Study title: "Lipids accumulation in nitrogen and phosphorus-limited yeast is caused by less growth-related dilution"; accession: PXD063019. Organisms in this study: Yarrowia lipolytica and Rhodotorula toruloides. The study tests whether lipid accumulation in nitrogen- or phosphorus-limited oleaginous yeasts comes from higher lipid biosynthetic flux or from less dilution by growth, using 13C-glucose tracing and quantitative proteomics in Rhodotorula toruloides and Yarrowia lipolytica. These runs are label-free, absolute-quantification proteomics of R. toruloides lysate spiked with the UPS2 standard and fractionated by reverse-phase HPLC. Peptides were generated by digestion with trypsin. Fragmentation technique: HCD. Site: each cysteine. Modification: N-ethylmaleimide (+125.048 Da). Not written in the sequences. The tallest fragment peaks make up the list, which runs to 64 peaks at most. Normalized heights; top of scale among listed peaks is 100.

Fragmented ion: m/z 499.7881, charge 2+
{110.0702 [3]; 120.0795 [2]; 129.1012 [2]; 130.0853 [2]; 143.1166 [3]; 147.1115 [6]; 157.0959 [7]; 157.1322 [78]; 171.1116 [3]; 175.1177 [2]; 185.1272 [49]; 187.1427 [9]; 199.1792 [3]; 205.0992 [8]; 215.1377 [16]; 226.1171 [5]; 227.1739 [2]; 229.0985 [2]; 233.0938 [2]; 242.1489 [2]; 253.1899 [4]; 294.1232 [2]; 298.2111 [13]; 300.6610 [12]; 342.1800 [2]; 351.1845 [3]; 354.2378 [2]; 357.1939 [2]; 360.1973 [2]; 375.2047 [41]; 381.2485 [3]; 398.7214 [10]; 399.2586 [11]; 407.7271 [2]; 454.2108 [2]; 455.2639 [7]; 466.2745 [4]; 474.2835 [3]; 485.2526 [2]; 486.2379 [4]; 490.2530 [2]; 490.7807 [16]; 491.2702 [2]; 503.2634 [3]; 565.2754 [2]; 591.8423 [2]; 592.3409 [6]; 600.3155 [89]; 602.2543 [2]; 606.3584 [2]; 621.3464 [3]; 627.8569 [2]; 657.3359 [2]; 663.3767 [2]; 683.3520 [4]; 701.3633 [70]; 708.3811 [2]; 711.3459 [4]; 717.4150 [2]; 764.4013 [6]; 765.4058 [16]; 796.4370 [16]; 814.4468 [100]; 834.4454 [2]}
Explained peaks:
* 147.11 = y1 +K
* 375.20 = y3 +PM
* 503.26 = y4 +Q
* 600.32 = y5 +P
* 300.66 = y5^2
* 701.36 = y6 +T
* 351.18 = y6^2
* 814.45 = y7 +L
* 407.73 = y7^2
* 185.13 = b2 +AL
* 298.21 = b3 +L
* 399.26 = b4 +T
* 129.10 = y1-H2O
* 130.09 = y1-NH3
* 357.19 = y3-H2O
* 485.25 = y4-H2O
* 486.24 = y4-NH3
* 683.35 = y6-H2O
* 342.18 = y6-H2O^2
* 796.44 = y7-H2O
* 398.72 = y7-H2O^2
* 455.26 = y8-H2O^2
* 381.25 = b4-H2O
* 606.36 = b6-H2O
* 834.45 = b8-H2O
* 157.13 = a2
* 490.78 = precursor-H2O^2
* 491.27 = precursor-NH3^2
* 187.14 = int LT-CO
* 199.18 = int LL-CO
* 215.14 = int LT
* 226.12 = int PQ
* 227.17 = int LL
* 229.10 = int PM
* 454.21 = int PQPM
Best match: ALLTPQPMK (99%)
Modified residues: none | Formula: C45H79N11O12S | Calculated monoisotopic mass: 997.5630 Da | Bonds covered: 6 of 8 | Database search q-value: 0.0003 | Order not shown by the fragments: A1-L2, P7-M8